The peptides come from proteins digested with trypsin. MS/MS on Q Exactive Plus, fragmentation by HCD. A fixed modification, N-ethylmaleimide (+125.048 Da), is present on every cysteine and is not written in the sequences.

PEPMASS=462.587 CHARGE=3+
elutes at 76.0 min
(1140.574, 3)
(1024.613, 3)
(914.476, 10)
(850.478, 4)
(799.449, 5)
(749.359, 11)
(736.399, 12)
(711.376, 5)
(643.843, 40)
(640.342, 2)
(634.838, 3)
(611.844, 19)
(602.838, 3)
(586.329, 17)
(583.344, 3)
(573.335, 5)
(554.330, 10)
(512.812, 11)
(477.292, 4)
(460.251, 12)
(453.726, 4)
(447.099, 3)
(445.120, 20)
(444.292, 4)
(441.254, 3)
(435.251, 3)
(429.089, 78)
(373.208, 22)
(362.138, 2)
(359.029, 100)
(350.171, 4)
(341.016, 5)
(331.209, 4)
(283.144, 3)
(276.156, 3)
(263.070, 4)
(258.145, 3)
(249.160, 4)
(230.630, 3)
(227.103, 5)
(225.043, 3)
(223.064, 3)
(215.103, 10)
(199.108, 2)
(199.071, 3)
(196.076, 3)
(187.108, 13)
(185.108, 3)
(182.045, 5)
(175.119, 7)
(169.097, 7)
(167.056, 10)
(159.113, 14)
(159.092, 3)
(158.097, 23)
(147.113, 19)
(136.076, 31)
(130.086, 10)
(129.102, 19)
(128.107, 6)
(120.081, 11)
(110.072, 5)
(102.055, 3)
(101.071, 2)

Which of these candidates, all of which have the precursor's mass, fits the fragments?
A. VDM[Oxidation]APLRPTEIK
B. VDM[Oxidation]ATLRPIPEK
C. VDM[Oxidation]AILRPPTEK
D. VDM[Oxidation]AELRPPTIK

Answer: B
The b and y ion matches total 8 for A, 12 for B, 9 for C and 8 for D.

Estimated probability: 99%
Peak labels: 147.113 is y1+ | 276.156 is y2+ | 373.208 is y3+ | 187.108 is y3++ | 583.344 is y5+ | 477.292 is y8++ | 1024.613 is y9+ | 512.812 is y9++ | 586.329 is y10++ | 643.843 is y11++ | 215.103 is b2+ | 362.138 is b3+ | 129.102 is y1-H2O+ | 130.086 is y1-NH3+ | 258.145 is y2-H2O+ | 554.330 is y10-CH4SO++ | 611.844 is y11-CH4SO++ | 634.838 is y11-H2O++ | 441.254 is precursor-CH4SO+++ | 102.055 is E immonium